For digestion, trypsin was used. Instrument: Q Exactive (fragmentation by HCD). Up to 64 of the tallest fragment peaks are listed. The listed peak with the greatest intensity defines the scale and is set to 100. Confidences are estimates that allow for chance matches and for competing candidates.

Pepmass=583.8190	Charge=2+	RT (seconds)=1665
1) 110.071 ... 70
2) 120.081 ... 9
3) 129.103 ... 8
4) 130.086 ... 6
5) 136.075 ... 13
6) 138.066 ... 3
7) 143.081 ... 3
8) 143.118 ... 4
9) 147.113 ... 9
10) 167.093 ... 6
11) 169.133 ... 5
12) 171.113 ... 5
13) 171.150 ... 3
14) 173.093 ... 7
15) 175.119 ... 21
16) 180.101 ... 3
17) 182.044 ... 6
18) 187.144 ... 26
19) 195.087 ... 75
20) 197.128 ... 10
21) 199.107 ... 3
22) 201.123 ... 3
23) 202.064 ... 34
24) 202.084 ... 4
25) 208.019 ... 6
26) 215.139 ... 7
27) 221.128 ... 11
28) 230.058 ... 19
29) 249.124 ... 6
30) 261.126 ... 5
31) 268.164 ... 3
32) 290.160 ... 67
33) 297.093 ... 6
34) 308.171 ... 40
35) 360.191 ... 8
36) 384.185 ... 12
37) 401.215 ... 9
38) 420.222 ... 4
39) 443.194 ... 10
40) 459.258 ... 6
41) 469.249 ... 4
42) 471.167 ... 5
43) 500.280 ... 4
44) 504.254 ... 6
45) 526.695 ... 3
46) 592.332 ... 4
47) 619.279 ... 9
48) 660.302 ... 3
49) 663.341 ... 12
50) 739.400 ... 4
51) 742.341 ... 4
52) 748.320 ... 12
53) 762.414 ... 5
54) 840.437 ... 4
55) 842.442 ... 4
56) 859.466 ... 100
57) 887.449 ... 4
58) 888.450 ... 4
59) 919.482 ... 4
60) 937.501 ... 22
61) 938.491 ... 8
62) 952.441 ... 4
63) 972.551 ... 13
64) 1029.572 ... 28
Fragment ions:
y1: 175.12
y3: 401.22
y4: 500.28
y5: 663.34
y6: 762.41
y7: 859.47
y8: 972.55
y9: 1029.57
b2: 195.09
b3: 308.17
y3-NH3: 384.19
y7-NH3: 842.44
b3-H2O: 290.16
a2: 167.09
int(GL-CO): 143.12
int(PV-CO): 169.13
int(GL): 171.11
int(PV): 197.13
int(GLP): 268.16
int(PVY): 360.19
int(PVYV): 459.26
H immonium: 110.07
Y immonium: 136.08
Peptide candidates: {"HGLPVYVPER": "confident, 99%"}
Modified residues: none
Residues whose order the peaks leave open: P8-E9